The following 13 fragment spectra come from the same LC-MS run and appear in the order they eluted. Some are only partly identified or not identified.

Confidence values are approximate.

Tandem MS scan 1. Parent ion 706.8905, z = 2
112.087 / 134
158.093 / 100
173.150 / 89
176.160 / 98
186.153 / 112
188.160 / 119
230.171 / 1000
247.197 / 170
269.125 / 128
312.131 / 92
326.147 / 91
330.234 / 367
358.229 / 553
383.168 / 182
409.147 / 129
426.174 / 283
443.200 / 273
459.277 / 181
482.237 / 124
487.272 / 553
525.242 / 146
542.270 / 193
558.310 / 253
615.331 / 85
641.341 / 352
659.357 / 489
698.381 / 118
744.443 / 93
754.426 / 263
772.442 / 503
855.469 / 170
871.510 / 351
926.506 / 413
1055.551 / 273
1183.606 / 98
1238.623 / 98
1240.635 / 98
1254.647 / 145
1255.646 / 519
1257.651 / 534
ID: [TMT6plex]-QEATLVVGGD[Dehydrated]GR (0.85)
Assignments: 112.087 Imm-R-NH3, 158.093 y1-NH3, 230.171 tag ion, 312.131 y3-NH3, 330.234 a1, 358.229 b1, 426.174 y5-NH3, 443.200 y5, 459.277 a2, 487.272 b2, 525.242 y6-NH3, 542.270 y6, 558.310 b3, 641.341 y7, 659.357 b4, 698.381 parent-NH3(2+), 744.443 a5, 754.426 y8, 772.442 b5, 855.469 y9, 871.510 b6, 926.506 y10, 1055.551 y11

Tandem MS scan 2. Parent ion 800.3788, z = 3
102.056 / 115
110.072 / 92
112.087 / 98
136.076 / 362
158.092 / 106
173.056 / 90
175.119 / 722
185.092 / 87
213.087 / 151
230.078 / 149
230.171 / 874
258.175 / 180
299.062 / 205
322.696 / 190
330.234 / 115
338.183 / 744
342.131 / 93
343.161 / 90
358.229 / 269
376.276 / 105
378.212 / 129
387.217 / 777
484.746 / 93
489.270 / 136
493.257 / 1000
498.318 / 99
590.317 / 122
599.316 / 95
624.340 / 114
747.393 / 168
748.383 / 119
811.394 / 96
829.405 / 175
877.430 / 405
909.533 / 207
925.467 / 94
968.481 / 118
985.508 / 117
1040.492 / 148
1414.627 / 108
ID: [TMT6plex]-QMTGTEYMQDPDEEALRR (0.99)
Assignments: 102.056 Imm-E, 112.087 Imm-R-NH3, 136.076 Imm-Y, 158.092 y1-NH3, 175.119 y1, 185.092 internal DP-CO, 213.087 internal DP, 230.171 tag ion, 258.175 y4(2+), 322.696 y5(2+), 330.234 a1, 342.131 internal PDE, 358.229 b1, 378.212 y6-H2O(2+), 387.217 y6(2+), 484.746 y8-NH3(2+), 489.270 b2, 493.257 y8(2+), 498.318 y4-NH3, 590.317 b3, 748.383 b5, 877.430 b6, 968.481 y8-NH3, 985.508 y8, 1040.492 b7, 1414.627 b10

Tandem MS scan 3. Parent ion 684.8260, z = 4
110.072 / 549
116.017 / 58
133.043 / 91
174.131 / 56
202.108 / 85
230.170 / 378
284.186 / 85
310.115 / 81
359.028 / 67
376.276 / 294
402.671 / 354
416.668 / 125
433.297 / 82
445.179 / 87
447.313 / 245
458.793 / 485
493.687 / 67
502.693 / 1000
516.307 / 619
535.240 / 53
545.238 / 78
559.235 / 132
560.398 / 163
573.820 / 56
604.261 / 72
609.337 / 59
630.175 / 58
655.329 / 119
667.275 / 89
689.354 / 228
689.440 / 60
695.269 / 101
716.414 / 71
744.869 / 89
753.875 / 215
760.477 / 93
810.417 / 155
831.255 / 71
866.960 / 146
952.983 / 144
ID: unidentified

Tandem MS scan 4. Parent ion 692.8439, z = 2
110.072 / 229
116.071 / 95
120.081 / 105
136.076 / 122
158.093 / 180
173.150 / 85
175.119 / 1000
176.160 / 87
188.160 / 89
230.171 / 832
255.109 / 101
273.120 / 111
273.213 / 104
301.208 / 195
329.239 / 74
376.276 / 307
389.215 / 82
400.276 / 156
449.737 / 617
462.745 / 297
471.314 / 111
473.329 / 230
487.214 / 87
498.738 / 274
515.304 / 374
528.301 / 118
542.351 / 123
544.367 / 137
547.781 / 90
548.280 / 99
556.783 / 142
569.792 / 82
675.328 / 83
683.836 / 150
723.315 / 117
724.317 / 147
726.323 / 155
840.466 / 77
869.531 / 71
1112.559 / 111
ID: [TMT6plex]-VAAAFPGDVDR and a calcium ion in place of two protons (+37.947 Da), position not fixed by the fragments (0.90)
Assignments: 120.081 Imm-F, 158.093 y1-NH3, 175.119 y1, 230.171 tag ion, 273.120 y2-NH3, 329.239 b1, 389.215 y3, 400.276 b2, 471.314 b3, 542.351 b4, 683.836 parent-H2O(2+)

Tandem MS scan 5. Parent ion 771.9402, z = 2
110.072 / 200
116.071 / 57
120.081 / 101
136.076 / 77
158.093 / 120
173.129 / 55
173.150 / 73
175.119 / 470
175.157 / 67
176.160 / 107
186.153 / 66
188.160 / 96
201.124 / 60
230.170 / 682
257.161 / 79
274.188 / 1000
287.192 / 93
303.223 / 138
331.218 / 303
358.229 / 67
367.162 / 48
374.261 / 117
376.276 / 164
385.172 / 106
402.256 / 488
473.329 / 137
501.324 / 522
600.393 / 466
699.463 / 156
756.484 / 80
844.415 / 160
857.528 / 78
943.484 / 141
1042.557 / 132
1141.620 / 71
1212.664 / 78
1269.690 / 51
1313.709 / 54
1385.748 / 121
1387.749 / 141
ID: [TMT6plex]-TAVVVGTVTD[Dehydrated]DVR (0.40); alternatively [TMT6plex]-TAVVVGTVTDD[Dehydrated]VR (0.40); alternatively [TMT6plex]-TAVVVGTVT[Dehydrated]DDVR (0.05)
Assignments (top candidate): 158.093 y1-NH3, 173.129 internal TV-CO, 175.119 y1, 201.124 internal TV, 230.170 tag ion, 257.161 y2-NH3, 274.188 y2, 303.223 a1, 331.218 b1, 374.261 a2, 402.256 b2, 473.329 a3, 501.324 b3, 600.393 b4, 699.463 b5, 756.484 b6, 844.415 y8, 857.528 b7, 943.484 y9, 1042.557 y10, 1141.620 y11, 1212.664 y12, 1269.690 b11

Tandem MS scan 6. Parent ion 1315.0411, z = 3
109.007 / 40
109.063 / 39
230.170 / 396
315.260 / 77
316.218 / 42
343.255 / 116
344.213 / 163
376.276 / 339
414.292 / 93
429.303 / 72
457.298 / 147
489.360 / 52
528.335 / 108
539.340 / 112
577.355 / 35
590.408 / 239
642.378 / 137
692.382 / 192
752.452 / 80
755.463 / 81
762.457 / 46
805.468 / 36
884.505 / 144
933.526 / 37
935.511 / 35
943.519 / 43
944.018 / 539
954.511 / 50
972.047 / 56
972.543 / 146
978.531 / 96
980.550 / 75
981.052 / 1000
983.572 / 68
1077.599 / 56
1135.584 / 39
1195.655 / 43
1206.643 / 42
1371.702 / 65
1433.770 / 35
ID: [TMT6plex]-TSGM[Oxidation]LTVLEEEAVFTK[TMT6plex]N[Deamidated]LANLEVSEGDTIK[TMT6plex] (0.65); alternatively [TMT6plex]-TSGM[Oxidation]LTVLEEEAVFTK[TMT6plex]NLAN[Deamidated]LEVSEGDTIK[TMT6plex] (0.20); alternatively [TMT6plex]-TSGM[Oxidation]LTVLEEEAVFTK[TMT6plex]NLANLEVSEGDTIK[TMT6plex] via the M+1 peak (0.05)
Assignments (top candidate): 230.170 tag ion, 344.213 y4-H2O(2+), 376.276 y1, 489.360 y2, 590.408 y3, 762.457 y5, 935.511 b7, 978.531 y7, 1077.599 y8, 1206.643 y9, 1433.770 y11

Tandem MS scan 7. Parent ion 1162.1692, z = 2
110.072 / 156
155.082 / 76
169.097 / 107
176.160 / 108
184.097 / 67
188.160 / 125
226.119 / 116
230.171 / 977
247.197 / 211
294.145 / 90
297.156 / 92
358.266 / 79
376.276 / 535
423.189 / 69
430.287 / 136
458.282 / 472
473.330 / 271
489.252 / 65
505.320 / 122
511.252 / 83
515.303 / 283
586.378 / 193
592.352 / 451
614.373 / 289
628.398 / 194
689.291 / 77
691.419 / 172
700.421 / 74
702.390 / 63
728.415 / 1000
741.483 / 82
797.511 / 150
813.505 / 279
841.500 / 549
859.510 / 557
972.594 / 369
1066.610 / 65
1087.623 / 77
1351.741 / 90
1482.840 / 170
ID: [TMT6plex]-K[Succinyl]GVNLPGAAVDLPAVSEK[TMT6plex] (0.90)
Assignments: 155.082 internal PG, 169.097 internal PA, 226.119 internal PGA, 230.171 tag ion, 297.156 internal PGAA, 358.266 y1-H2O, 376.276 y1, 430.287 a1, 458.282 b1, 505.320 y2, 511.252 internal PGAAVD, 515.303 b2, 586.378 a3, 592.352 y3, 614.373 b3, 691.419 y4, 700.421 a4, 728.415 b4, 813.505 a5, 841.500 b5, 859.510 y6, 972.594 y7, 1066.610 b8, 1087.623 y8, 1351.741 b11, 1482.840 y13

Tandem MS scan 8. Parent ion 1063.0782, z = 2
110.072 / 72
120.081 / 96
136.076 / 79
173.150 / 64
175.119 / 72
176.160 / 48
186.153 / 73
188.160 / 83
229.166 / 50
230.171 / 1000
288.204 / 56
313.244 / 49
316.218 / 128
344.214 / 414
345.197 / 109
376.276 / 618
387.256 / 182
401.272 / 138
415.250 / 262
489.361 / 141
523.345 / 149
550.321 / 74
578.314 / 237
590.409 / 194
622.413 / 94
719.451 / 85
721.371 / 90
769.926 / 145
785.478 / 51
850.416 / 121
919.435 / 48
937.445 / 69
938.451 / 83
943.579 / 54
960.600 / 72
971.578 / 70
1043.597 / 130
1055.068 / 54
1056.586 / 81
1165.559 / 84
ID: [TMT6plex]-NAYE[Methyl]ESLDQLETLK[TMT6plex] (0.85)
Assignments: 136.076 Imm-Y, 230.171 tag ion, 316.218 a1, 344.214 b1, 376.276 y1, 387.256 a2, 415.250 b2, 489.361 y2, 550.321 a3, 578.314 b3, 590.409 y3, 719.451 y4, 721.371 b4, 850.416 b5, 919.435 b6-H2O, 937.445 b6, 960.600 y6, 1165.559 b8

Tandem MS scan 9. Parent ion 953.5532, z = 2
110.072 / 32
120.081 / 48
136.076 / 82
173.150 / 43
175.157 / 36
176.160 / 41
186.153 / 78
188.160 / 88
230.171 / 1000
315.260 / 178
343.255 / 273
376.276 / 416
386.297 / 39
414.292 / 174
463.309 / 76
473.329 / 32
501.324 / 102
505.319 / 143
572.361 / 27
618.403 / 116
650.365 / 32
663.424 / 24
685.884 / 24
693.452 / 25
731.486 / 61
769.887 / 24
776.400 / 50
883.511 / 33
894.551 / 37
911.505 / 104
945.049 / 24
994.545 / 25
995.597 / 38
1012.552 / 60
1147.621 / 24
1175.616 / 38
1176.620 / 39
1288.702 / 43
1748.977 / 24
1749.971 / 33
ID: [TMT6plex]-LASAD[Dehydrated]IETYLLEK[TMT6plex] (0.75); alternatively [TMT6plex]-LASADIE[Dehydrated]TYLLEK[TMT6plex] (0.10)
Assignments (top candidate): 136.076 Imm-Y, 230.171 tag ion, 315.260 a1, 343.255 b1, 376.276 y1, 386.297 a2, 414.292 b2, 473.329 a3, 501.324 b3, 505.319 y2, 572.361 b4, 618.403 y3, 731.486 y4, 883.511 a7, 894.551 y5, 911.505 b7, 994.545 b8-H2O, 995.597 y6, 1012.552 b8, 1147.621 a9, 1175.616 b9, 1176.620 b9+i, 1288.702 b10

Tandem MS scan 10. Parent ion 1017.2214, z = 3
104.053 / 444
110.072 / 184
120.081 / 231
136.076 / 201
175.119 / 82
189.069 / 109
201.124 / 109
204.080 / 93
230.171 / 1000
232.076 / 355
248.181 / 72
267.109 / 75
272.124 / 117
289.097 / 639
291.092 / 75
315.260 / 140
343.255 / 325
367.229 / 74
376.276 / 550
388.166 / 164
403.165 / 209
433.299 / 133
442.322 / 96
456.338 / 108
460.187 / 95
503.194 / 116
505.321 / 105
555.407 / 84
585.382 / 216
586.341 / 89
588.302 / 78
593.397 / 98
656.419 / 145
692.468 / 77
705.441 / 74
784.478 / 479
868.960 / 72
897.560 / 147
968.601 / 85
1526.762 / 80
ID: [TMT6plex]-LLEAQIATGGIIDPEESHRLPVEVAY (0.90)
Assignments: 110.072 Imm-H, 136.076 Imm-Y, 230.171 tag ion, 315.260 a1, 343.255 b1, 456.338 b2, 585.382 b3, 656.419 b4, 784.478 b5, 897.560 b6, 968.601 b7

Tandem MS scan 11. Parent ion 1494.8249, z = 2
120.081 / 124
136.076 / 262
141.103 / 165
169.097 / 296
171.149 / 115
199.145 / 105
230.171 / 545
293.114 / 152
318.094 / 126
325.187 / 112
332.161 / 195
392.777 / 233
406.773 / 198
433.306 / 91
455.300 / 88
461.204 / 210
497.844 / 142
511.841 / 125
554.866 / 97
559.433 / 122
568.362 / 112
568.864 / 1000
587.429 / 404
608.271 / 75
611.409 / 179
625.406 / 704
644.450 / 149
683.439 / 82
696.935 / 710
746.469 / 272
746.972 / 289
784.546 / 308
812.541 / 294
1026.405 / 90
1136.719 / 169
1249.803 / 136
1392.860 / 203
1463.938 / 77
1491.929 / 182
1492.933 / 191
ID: [TMT6plex]-K[TMT6plex]GPAPLNLE[Methyl]VPAYEFTSDDVVVVG (0.40)
Assignments: 120.081 Imm-F, 136.076 Imm-Y, 230.171 tag ion, 318.094 internal SDD, 325.187 internal PLN, 332.161 internal PAY, 461.204 internal PAYE, 559.433 a1, 587.429 b1, 608.271 internal PAYEF, 644.450 b2, 784.546 a4, 812.541 b4, 1136.719 b7, 1249.803 b8, 1392.860 b9, 1463.938 a10, 1491.929 b10, 1492.933 b10+i

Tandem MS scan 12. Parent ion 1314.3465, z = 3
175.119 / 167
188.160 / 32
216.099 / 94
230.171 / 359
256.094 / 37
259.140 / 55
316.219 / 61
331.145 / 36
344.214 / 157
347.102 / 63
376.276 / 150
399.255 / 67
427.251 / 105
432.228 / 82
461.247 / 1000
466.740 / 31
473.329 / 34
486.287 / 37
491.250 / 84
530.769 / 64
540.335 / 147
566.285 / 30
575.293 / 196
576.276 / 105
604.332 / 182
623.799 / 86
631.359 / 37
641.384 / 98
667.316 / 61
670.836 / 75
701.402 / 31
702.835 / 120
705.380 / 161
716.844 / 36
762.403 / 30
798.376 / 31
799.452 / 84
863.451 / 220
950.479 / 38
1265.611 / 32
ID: [TMT6plex]-NM[Oxidation]ITGTSQADC[Carbamidomethyl]AVLIVAAGVGEFEAGISK[TMT6plex]N[Deamidated]GQTR (0.90)
Assignments: 175.119 y1, 216.099 internal SQ, 230.171 tag ion, 259.140 y2-NH3, 316.219 a1, 331.145 internal C[Carbamidomethyl]AV, 344.214 b1, 347.102 internal ADC[Carbamidomethyl], 427.251 b2-CH4SO, 461.247 y4, 491.250 b2, 540.335 b3-CH4SO, 576.276 y5, 604.332 b3, 631.359 y10(2+), 641.384 b4-CH4SO, 705.380 b4, 762.403 b5, 799.452 b6-CH4SO, 863.451 b6, 950.479 b7

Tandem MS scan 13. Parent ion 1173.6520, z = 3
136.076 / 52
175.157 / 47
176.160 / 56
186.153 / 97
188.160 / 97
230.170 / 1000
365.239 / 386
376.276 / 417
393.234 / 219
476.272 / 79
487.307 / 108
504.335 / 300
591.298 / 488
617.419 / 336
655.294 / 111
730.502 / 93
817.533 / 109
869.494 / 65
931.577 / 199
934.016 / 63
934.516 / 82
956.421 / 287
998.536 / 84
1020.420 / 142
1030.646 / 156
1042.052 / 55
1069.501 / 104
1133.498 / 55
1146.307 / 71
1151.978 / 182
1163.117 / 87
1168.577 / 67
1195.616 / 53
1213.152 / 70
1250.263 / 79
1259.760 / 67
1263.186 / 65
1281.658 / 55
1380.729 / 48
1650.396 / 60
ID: [TMT6plex]-YM[Oxidation]DSYDIVLVK[TMT6plex]EESLEVVNSILQK[TMT6plex] via the M+1 peak (0.90)
Assignments: 136.076 Imm-Y, 230.170 tag ion, 365.239 a1, 376.276 y1, 393.234 b1, 476.272 b2-CH4SO, 487.307 y2-NH3, 504.335 y2, 591.298 b3-CH4SO, 617.419 y3, 655.294 b3, 730.502 y4, 817.533 y5, 931.577 y6, 956.421 b6-CH4SO, 1020.420 b6, 1030.646 y7, 1069.501 b7-CH4SO, 1133.498 b7, 1151.978 parent-CH4SO(3+), 1168.577 b8-CH4SO, 1281.658 b9-CH4SO, 1380.729 b10-CH4SO

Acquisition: Organism: Mus musculus. Recorded for this sample: strain: C57BL/6 background; material: tibialis anterior muscle; health: mixed: healthy and Duchenne muscular dystrophy models; multiplexed genotypes: wild type, mdx, mdx52 (3 mice each); fraction: IEF fraction 29. enzyme=trypsin. Spectra from Q Exactive, fragmentation method HCD.